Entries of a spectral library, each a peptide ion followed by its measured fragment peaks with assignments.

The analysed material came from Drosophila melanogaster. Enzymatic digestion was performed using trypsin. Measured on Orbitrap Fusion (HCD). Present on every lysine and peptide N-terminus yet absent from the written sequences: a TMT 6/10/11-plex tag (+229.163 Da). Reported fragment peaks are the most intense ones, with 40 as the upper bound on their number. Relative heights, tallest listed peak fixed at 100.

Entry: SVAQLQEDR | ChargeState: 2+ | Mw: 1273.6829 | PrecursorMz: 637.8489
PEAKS
158.09 (rel. 14.5) "y1-17"
175.12 (rel. 100.0) "y1"
188.16 (rel. 6.8)
200.10 (rel. 5.9) "int. AQ"
230.17 (rel. 54.2) "cleaved tag"
242.15 (rel. 7.8) "int. QL"
255.11 (rel. 5.1)
273.12 (rel. 15.2) "y2-17"
289.21 (rel. 14.6) "a1"
290.15 (rel. 51.8) "y2"
308.19 (rel. 5.3)
317.20 (rel. 41.2) "b1"
384.15 (rel. 6.2)
388.28 (rel. 16.8) "a2"
402.16 (rel. 4.5) "y3-17"
416.27 (rel. 33.0) "b2"
419.19 (rel. 5.4) "y3"
459.31 (rel. 5.0) "a3"
473.33 (rel. 5.2)
487.31 (rel. 45.2) "b3"
504.34 (rel. 9.2)
530.22 (rel. 5.0) "y4-17"
547.25 (rel. 7.0) "y4"
586.34 (rel. 5.1)
587.37 (rel. 12.2) "a4"
615.37 (rel. 80.9) "b4"
628.85 (rel. 7.4) "p-18(2+)"
660.33 (rel. 8.6) "y5"
700.46 (rel. 6.2) "a5"
728.45 (rel. 29.0) "b5"
788.39 (rel. 6.3) "y6"
856.51 (rel. 15.2) "b6"
859.43 (rel. 20.3) "y7"
958.50 (rel. 11.2) "y8"
985.56 (rel. 7.3) "b7"
1045.53 (rel. 11.7)
1100.59 (rel. 8.0) "b8"
1116.57 (rel. 18.1)
1117.57 (rel. 34.4)
1119.58 (rel. 29.6)
Conf.: 99%

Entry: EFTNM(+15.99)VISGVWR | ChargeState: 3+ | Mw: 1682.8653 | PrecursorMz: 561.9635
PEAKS
120.08 (rel. 7.4) "imm. F"
158.09 (rel. 5.2) "y1-17"
159.09 (rel. 21.6) "imm. W"
175.12 (rel. 20.2) "y1"
198.09 (rel. 5.3)
230.17 (rel. 10.1) "cleaved tag"
295.16 (rel. 12.9)
299.15 (rel. 4.4)
327.14 (rel. 8.4)
331.22 (rel. 4.3) "a1"
344.17 (rel. 26.1) "y2-17"
352.18 (rel. 7.2)
359.21 (rel. 21.1) "b1"
361.20 (rel. 6.5) "y2"
376.28 (rel. 6.0)
401.70 (rel. 4.2)
402.71 (rel. 14.1)
425.70 (rel. 6.3)
429.73 (rel. 40.8)
434.71 (rel. 19.0)
438.24 (rel. 8.4)
478.29 (rel. 5.2) "a2"
506.28 (rel. 22.4) "b2"
517.29 (rel. 21.7) "y4"
587.29 (rel. 4.6) "y5-17"
589.32 (rel. 16.2) "b3-18"
604.32 (rel. 99.8) "y5"
607.33 (rel. 24.8) "b3"
624.35 (rel. 8.1)
677.35 (rel. 4.2)
693.38 (rel. 11.0) "a4"
703.36 (rel. 9.4) "b4-18"
717.40 (rel. 71.2) "y6"
721.37 (rel. 100.0) "b4"
776.41 (rel. 7.3)
804.41 (rel. 13.5) "b5-64"
816.47 (rel. 18.8) "y7"
868.41 (rel. 25.1) "b5"
967.48 (rel. 4.7) "b6"
968.48 (rel. 4.9) "b6 iso1"
Conf.: 99%

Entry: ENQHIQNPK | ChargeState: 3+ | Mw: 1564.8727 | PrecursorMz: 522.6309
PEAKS
223.16 (rel. 2.3)
230.17 (rel. 17.7) "cleaved tag"
237.17 (rel. 5.5) "y2(2+)"
242.15 (rel. 2.7) "int. IQ"
243.11 (rel. 2.7) "int. NQ"
248.18 (rel. 2.8)
277.16 (rel. 6.3)
338.67 (rel. 2.0)
347.18 (rel. 11.9)
347.70 (rel. 3.2)
355.69 (rel. 43.7)
359.21 (rel. 5.2) "b1"
361.18 (rel. 2.5) "b4-17(2+)"
369.69 (rel. 40.4) "b4(2+)"
376.28 (rel. 24.8) "y1"
412.23 (rel. 5.3)
426.23 (rel. 6.2) "b5(2+)"
434.75 (rel. 2.9)
473.26 (rel. 15.2) "b2"
473.33 (rel. 80.2) "y2"
490.26 (rel. 5.1) "b6(2+)"
490.28 (rel. 13.3)
547.28 (rel. 2.3) "b7(2+)"
569.36 (rel. 3.0) "y3-18"
570.34 (rel. 3.4) "y3-17"
573.32 (rel. 23.8) "a3"
587.37 (rel. 19.4) "y3"
598.34 (rel. 3.9)
600.31 (rel. 2.2)
601.31 (rel. 100.0) "b3"
694.38 (rel. 2.2)
697.42 (rel. 4.1) "y4-18"
698.40 (rel. 15.9) "y4-17"
710.38 (rel. 13.3) "a4"
715.43 (rel. 18.6) "y4"
721.35 (rel. 2.2) "b4-17"
726.40 (rel. 6.2)
738.37 (rel. 34.6) "b4"
828.52 (rel. 5.7) "y5"
851.46 (rel. 4.5) "b5"
Conf.: 99%

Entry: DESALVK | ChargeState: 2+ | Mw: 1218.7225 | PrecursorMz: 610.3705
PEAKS
156.08 (rel. 3.6)
173.15 (rel. 2.8)
176.16 (rel. 6.1)
186.15 (rel. 3.3)
188.16 (rel. 7.3)
230.17 (rel. 78.2) "cleaved tag"
247.20 (rel. 2.8)
248.18 (rel. 8.9)
273.21 (rel. 12.4)
285.01 (rel. 2.6)
345.20 (rel. 38.2) "b1"
355.07 (rel. 7.0)
376.28 (rel. 69.8) "y1"
393.23 (rel. 2.7)
446.24 (rel. 19.7) "a2"
474.24 (rel. 33.6) "b2"
475.34 (rel. 37.1) "y2"
513.36 (rel. 2.8)
533.28 (rel. 8.3) "a3"
561.27 (rel. 29.1) "b3"
578.37 (rel. 4.5)
588.43 (rel. 25.8) "y3"
601.36 (rel. 11.0) "p-18(2+)"
604.31 (rel. 17.0) "a4"
614.30 (rel. 5.3) "b4-18"
632.31 (rel. 64.7) "b4"
659.47 (rel. 17.0) "y4"
717.40 (rel. 16.0) "a5"
745.39 (rel. 82.0) "b5"
746.50 (rel. 27.0) "y5"
816.47 (rel. 6.4) "a6"
844.46 (rel. 48.3) "b6"
857.53 (rel. 4.0) "y6-18"
862.47 (rel. 10.3)
875.54 (rel. 23.0) "y6"
990.57 (rel. 20.0)
1044.59 (rel. 7.9)
1061.60 (rel. 51.2)
1062.60 (rel. 100.0)
1064.61 (rel. 53.1)
Conf.: 99%

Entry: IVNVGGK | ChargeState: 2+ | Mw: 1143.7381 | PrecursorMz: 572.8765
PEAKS
173.15 (rel. 2.9)
175.12 (rel. 5.2)
176.16 (rel. 4.5)
188.16 (rel. 4.7)
214.12 (rel. 3.6) "int. VN"
230.17 (rel. 100.0) "cleaved tag"
315.26 (rel. 39.9) "a1"
343.25 (rel. 56.9) "b1"
345.22 (rel. 6.5)
376.28 (rel. 13.6) "y1"
414.33 (rel. 5.7) "a2"
433.30 (rel. 12.7) "y2"
442.32 (rel. 26.9) "b2"
459.24 (rel. 7.9)
490.32 (rel. 52.1) "y3"
528.37 (rel. 4.3) "a3"
530.28 (rel. 14.9)
556.37 (rel. 39.2) "b3"
557.30 (rel. 12.0)
564.36 (rel. 9.4) "p-17(2+)"
589.39 (rel. 22.5) "y4"
627.44 (rel. 10.9) "a4"
643.36 (rel. 11.3)
655.43 (rel. 17.4) "b4"
686.40 (rel. 5.3) "y5-17"
703.43 (rel. 40.1) "y5"
712.46 (rel. 7.0) "b5"
714.40 (rel. 9.3)
769.48 (rel. 3.6) "b6"
783.42 (rel. 3.9)
787.49 (rel. 5.7)
802.50 (rel. 52.7) "y6"
813.47 (rel. 4.7)
915.58 (rel. 12.8)
969.60 (rel. 3.7)
970.60 (rel. 4.0)
972.60 (rel. 3.4)
986.62 (rel. 28.0)
987.62 (rel. 53.4)
989.63 (rel. 37.4)
Conf.: 99%